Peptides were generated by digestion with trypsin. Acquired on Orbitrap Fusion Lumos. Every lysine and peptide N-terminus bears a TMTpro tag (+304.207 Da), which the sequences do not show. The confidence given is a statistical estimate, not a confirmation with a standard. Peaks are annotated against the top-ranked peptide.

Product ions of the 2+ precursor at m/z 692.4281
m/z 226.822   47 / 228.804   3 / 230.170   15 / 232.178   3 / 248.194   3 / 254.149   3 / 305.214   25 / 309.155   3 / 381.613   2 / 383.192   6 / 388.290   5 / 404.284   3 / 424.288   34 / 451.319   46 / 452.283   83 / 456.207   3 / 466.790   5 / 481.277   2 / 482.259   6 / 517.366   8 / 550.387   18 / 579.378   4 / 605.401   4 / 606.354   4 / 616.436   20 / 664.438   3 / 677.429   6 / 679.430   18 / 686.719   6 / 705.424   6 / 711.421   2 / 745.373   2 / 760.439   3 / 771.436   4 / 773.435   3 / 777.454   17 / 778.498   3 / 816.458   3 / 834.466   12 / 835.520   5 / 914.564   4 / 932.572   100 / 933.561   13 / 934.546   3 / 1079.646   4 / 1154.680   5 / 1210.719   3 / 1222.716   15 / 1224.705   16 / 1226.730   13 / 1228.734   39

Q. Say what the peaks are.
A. [(451.319, "y1 +K"), (550.387, "y2 +V"), (679.430, "y3 +E"), (778.498, "y4 +V"), (835.520, "y5 +G"), (932.572, "y6 +P"), (466.790, "y6 2+"), (452.283, "b1 +F"), (606.354, "b3 +PG"), (705.424, "b4 +V"), (834.466, "b5 +E"), (914.564, "y6-H2O"), (816.458, "b5-H2O"), (424.288, "a1"), (677.429, "a4"), (254.149, "internal-PGV"), (383.192, "internal-PGVE"), (482.259, "internal-PGVEV"), (305.214, "intact tag")]

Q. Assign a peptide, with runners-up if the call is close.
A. FPGVEVK
Certainty: 0.99

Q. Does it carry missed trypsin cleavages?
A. None.